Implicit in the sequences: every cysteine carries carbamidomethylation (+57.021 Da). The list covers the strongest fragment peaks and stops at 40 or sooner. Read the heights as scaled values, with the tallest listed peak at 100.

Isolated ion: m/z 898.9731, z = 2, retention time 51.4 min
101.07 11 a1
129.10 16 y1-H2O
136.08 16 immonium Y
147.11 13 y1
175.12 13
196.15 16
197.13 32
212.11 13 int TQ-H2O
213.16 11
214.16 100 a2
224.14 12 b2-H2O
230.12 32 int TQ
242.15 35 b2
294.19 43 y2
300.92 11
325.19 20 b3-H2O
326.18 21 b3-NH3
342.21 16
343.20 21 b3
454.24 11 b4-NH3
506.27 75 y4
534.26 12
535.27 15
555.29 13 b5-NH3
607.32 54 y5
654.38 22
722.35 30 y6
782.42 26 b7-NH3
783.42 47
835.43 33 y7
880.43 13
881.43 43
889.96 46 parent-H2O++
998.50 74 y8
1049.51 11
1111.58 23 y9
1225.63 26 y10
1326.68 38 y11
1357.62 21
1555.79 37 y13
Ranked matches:
- QITQTNIYLDTPDFK (99%)
Chemical formula: C81H125N19O27 | Monoisotopic mass: 1795.8992 Da | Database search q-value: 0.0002 | Order not fixed by the main ion series: Q1-I2, P12-D13

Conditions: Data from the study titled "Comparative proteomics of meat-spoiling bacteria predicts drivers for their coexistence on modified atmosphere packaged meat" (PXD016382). The sample: material: bacterial cells; medium: meat simulation medium; time: exponential growth phase. The enzyme used for digestion was trypsin. Peptides were fragmented with HCD and the spectra were recorded on Q Exactive HF-X.